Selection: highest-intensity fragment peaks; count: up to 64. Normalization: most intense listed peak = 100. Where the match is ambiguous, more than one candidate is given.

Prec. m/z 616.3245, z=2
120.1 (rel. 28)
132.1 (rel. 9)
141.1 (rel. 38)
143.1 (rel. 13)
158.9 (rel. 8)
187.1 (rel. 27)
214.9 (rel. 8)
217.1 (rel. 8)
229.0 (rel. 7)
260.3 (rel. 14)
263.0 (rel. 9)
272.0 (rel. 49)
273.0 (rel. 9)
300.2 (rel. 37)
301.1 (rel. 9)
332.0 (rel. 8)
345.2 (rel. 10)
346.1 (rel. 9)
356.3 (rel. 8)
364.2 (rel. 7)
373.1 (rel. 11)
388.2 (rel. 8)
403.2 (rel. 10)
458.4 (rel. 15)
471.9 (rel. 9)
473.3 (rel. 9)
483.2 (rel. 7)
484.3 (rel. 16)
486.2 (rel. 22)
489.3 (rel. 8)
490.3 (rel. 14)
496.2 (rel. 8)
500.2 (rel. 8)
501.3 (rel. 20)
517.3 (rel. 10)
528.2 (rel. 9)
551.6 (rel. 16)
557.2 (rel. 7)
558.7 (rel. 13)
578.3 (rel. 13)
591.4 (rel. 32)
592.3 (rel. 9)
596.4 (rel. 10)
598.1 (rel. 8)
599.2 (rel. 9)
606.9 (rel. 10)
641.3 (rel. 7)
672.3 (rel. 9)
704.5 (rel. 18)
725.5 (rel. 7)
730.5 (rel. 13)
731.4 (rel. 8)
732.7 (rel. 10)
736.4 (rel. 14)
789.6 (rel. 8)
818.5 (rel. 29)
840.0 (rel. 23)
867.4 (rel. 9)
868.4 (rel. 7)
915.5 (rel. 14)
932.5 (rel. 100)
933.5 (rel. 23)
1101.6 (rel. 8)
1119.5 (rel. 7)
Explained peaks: [(272.0, "a2"), (300.2, "b2"), (403.2, "y4"), (490.3, "y5"), (528.2, "b4"), (591.4, "y6"), (592.3, "y6 isotope"), (641.3, "b5"), (704.5, "y7"), (725.5, "b6-NH3"), (818.5, "y8"), (915.5, "y9-NH3"), (932.5, "y9"), (933.5, "y9 isotope"), (1101.6, "y10-NH3")]
Possible peptides:
1. LWNNITSAGQK 0.99
Modified residues: none; Formula: C54H86N16O17; Calculated monoisotopic mass: 1230.6357 Da; Mass error: -1.0 ppm; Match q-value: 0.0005; Protein match: cellulase (Ccel_2395, B8I5J2); Residues: 140-150; Organism: Ruminiclostridium cellulolyticum; Order not shown by the fragments: L1-W2, A8-K11

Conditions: Experimental condition: organism: Ruminiclostridium cellulolyticum + Desulfovibrio vulgaris + Methanospirillum hungatei + Methanosaeta concilii; strain: H10 + Hildenborough + JF-1 + GP6; material: cells (quad-culture cell pellet); medium: modified VM medium with 10 g/L cellulose. Proteins were cut into peptides with trypsin. Instrument: LTQ Orbitrap Elite (fragmentation by HCD). Low-resolution MS/MS; allow 0.5 m/z on fragment masses.